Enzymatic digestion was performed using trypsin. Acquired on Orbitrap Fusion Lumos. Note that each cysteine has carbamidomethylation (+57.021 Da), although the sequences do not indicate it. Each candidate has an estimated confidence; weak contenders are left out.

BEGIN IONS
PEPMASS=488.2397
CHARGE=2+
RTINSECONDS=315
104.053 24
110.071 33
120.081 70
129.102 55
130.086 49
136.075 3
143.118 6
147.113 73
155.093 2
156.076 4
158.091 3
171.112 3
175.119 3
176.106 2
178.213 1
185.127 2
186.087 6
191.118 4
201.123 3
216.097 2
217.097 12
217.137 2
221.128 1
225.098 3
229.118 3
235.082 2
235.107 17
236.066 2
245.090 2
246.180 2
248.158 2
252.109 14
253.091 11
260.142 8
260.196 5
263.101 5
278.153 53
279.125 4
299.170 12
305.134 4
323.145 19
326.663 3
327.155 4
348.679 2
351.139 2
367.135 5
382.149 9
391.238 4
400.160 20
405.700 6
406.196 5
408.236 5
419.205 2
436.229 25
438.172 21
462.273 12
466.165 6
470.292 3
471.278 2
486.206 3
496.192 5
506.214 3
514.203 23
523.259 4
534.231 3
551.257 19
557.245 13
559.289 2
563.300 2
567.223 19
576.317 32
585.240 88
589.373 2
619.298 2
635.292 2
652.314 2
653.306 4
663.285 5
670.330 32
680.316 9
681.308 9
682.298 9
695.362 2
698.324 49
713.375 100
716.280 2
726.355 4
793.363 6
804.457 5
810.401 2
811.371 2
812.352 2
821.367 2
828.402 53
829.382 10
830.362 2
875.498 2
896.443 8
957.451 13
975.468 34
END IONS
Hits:
1) FDHNAIMK - 99%
Monoisotopic mass: 974.4644 Da
Precursor mass error: +0.5 ppm
Bonds covered: 7 of 7
Residues the ladder does not order: none
Peaks accounted for:
y1	147.113
y2	278.153
y3	391.238
y4	462.273
y5	576.317
y6	713.375
y7	828.402
b2	263.101
b3	400.160
b4	514.203
b5	585.240
b6	698.324
y1-18	129.102
y1-17	130.086
y2-18	260.142
y5-17	559.289
y6-17^2	348.679
y7-18^2	405.700
y7-17^2	406.196
b2-18	245.090
b3-18	382.149
b4-18	496.192
b6-18	680.316
a2	235.107
a4	486.206
a5	557.245
a6	670.330
prec	975.468
internal-NA-28	158.091
internal-AI	185.127
internal-NA	186.087
internal-DH-28	225.098
internal-HN	252.109
internal-DH	253.091
internal-NAI	299.170
internal-HNA	323.145
internal-DHN	367.135
internal-HNAI	436.229
internal-DHNA	438.172
immonium M	104.053
immonium H	110.071
immonium F	120.081